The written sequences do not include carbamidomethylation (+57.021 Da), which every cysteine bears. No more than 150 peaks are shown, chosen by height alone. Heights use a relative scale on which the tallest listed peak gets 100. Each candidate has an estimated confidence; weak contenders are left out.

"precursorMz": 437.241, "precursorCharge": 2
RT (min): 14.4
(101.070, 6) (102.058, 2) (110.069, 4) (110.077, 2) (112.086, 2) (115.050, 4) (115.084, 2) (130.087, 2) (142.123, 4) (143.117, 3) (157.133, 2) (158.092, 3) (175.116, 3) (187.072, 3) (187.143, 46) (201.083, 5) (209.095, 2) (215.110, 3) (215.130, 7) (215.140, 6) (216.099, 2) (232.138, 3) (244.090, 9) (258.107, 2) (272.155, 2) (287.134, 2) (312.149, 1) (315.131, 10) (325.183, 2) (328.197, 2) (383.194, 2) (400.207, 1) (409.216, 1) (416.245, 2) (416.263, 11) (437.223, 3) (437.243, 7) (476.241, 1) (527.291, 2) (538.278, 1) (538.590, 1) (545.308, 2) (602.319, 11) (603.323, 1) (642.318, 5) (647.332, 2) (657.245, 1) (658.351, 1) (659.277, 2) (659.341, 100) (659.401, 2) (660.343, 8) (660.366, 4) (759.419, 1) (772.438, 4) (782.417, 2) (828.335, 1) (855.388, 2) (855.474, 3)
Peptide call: TIGGEALGR (confidence 0.99)
Modifications: none
Elemental formula: C36H64N12O13
Theoretical neutral mass: 872.4716 Da
Share of listed intensity explained: 69%
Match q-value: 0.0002
Measured neutral mass: 872.467 Da
Stretches of unproven order: A6-L7
Ions assigned: 175.116 [y1]; 232.138 [y2]; 416.263 [y4]; 545.308 [y5]; 602.319 [y6]; 659.341 [y7]; 772.438 [y8]; 215.140 [b2]; 272.155 [b3]; 158.092 [y1-17]; 215.110 [y2-17]; 328.197 [y3-17]; 527.291 [y5-18]; 642.318 [y7-17]; 187.143 [a2]; 115.050 [int GG]; 244.090 [int GGE]; 258.107 [int GEA]; 112.086 [imm(R-17)]; 603.323 [y6 isotope]; 660.343 [y7 isotope]

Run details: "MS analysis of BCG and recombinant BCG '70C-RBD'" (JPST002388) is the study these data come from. The study checks expression of a recombinant fusion protein (MPB70 C-terminal region with the SARS-CoV-2 spike receptor-binding domain) in Mycobacterium bovis BCG. Culture filtrate and cell lysate of parental BCG and recombinant BCG 70C-RBD were separated by SDS-PAGE, and bands near 40 and 60 kDa were analysed by LC-MS/MS. The sample: organism: Mycobacterium bovis BCG; medium: Sauton medium; extract: SDS-PAGE gel band, in-gel trypsin digest. The peptides come from proteins digested with trypsin. MS/MS acquired on TripleTOF 5600.